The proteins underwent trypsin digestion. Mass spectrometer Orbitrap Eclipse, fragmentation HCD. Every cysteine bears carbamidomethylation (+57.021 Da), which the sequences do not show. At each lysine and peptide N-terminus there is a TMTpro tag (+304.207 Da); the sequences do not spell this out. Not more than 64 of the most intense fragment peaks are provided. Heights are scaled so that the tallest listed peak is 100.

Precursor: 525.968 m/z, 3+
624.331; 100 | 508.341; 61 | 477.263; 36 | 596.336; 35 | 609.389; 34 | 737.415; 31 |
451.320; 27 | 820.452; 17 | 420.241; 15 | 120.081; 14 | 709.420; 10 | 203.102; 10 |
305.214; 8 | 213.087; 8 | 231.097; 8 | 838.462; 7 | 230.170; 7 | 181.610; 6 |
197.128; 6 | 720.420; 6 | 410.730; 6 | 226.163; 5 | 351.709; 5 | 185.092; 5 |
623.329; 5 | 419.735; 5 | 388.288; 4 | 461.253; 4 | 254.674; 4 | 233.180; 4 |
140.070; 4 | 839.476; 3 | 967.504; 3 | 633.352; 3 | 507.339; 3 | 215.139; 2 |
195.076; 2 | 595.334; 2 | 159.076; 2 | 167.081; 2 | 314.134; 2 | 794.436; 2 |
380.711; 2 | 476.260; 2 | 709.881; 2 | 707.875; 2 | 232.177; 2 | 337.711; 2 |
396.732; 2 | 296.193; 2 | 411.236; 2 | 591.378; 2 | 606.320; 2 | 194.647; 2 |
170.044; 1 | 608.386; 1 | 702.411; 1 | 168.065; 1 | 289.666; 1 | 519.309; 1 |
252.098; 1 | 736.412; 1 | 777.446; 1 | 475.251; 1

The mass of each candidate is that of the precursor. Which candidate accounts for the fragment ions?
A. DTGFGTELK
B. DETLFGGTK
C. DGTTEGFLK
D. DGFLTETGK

Candidate D: DGFLTETGK. Matched b and y ions: 3 for A, 5 for B, 4 for C and 12 for D.

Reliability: near certain
Peak labels: 451.320 (y1); 226.163 (y1 2+); 508.341 (y2); 254.674 (y2 2+); 609.389 (y3); 839.476 (y5); 420.241 (b1); 477.263 (b2); 624.331 (b3); 737.415 (b4); 838.462 (b5); 967.504 (b6); 591.378 (y3-H2O); 296.193 (y3-H2O 2+); 720.420 (y4-H2O); 411.236 (y5-H2O 2+); 606.320 (b3-H2O); 820.452 (b5-H2O); 596.336 (a3); 709.420 (a4); 159.076 (internal TG); 197.128 (internal LT-H2O); 203.102 (internal TE-CO); 213.087 (internal TE-H2O); 215.139 (internal LT); 231.097 (internal TE); 120.081 (immonium F); 305.214 (intact tag)